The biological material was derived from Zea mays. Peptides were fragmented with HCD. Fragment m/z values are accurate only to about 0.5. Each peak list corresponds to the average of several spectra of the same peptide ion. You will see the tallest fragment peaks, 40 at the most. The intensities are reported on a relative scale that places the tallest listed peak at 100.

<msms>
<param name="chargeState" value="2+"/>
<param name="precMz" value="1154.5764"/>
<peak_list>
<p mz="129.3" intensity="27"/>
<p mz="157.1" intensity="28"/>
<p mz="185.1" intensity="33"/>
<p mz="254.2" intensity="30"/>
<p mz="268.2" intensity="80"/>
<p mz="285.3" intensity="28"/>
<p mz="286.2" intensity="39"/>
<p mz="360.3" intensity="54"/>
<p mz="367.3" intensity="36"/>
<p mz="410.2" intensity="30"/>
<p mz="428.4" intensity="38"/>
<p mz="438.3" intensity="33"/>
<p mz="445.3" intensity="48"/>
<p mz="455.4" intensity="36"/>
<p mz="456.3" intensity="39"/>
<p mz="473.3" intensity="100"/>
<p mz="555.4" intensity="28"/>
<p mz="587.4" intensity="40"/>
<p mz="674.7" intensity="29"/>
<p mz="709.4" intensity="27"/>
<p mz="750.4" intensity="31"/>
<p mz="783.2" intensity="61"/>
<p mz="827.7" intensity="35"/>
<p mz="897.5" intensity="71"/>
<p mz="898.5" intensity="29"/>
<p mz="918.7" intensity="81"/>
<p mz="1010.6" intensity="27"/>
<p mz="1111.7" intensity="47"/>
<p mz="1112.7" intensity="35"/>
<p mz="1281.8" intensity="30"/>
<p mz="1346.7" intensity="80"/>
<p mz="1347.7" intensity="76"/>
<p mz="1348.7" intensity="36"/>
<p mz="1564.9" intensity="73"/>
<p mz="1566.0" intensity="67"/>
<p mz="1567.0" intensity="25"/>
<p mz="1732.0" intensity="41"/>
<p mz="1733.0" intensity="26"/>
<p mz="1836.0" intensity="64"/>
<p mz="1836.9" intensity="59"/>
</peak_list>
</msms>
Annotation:
587.4: y6
750.4: y7 +Y
897.5: y8 +F
1010.6: y9 +L
1111.7: y10 +T
1281.8: y12 +GL
1564.9: y15 +PGE
783.2: y15^2+
1836.0: y18 +PSS
918.7: y18^2+
360.3: b4
898.5: b10
129.3: y1-18
285.3: b3-18
286.2: b3-17
445.3: a5
455.4: b5-18 or y5-18
456.3: b5-17 or y5-17
473.3: y5 or b5
1112.7: y10 isotope
1566.0: y15 isotope
1836.9: y18 isotope
Shortlist:
#1 TSNGLPSSPGEGLTLFYNPAASK: confident
Mods: none
Molecular formula: C102H158N26O35
Monoisotopic mass: 2307.1383 Da
Intensity explained: 60%